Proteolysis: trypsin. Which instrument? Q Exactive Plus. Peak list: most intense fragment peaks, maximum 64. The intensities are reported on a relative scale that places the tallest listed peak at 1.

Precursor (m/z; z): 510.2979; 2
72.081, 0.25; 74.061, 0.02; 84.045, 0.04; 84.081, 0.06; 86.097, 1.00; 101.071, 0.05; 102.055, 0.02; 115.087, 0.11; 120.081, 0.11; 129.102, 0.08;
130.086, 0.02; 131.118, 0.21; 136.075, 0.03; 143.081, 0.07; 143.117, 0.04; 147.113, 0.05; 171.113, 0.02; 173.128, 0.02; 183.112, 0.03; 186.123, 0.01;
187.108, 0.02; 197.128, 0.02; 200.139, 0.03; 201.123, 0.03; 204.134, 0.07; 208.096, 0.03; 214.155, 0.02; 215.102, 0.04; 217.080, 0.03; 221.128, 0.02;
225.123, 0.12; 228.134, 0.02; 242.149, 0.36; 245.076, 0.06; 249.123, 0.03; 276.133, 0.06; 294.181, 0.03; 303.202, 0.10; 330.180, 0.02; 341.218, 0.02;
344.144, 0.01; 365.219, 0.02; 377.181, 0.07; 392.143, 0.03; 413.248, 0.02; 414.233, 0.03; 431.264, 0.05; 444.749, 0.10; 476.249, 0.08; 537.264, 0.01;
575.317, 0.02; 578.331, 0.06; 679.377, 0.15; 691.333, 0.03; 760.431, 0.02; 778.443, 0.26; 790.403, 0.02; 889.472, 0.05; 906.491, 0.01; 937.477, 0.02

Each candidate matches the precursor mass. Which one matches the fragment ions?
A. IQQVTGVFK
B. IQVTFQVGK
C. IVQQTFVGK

Pick B, IQVTFQVGK. Matched b and y ions per candidate: 5 for A, 9 for B and 6 for C.

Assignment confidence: 0.99
Assignments:
- y1, 147.113
- y2, 204.134
- y3, 303.202
- y4, 431.264
- y5, 578.331
- y6, 679.377
- y7, 778.443
- b2, 242.149
- b3, 341.218
- y1-18, 129.102
- y1-17, 130.086
- y2-18, 186.123
- y2-17, 187.108
- y4-18, 413.248
- y4-17, 414.233
- y7-18, 760.431
- y8-17, 889.472
- y8-18^2, 444.749
- b2-17, 225.123
- a2, 214.155
- VT-28 internal, 173.128
- VT-18 internal, 183.112
- QV-28 internal, 200.139
- VT internal, 201.123
- TF-28 internal, 221.128
- QV internal, 228.134
- TF internal, 249.123
- FQ internal, 276.133
- TFQ internal, 377.181
- QVTF internal, 476.249
- immonium V, 72.081
- immonium T, 74.061
- immonium Q-17, 84.045
- immonium K-17, 84.081
- immonium L/I, 86.097
- immonium Q, 101.071
- immonium F, 120.081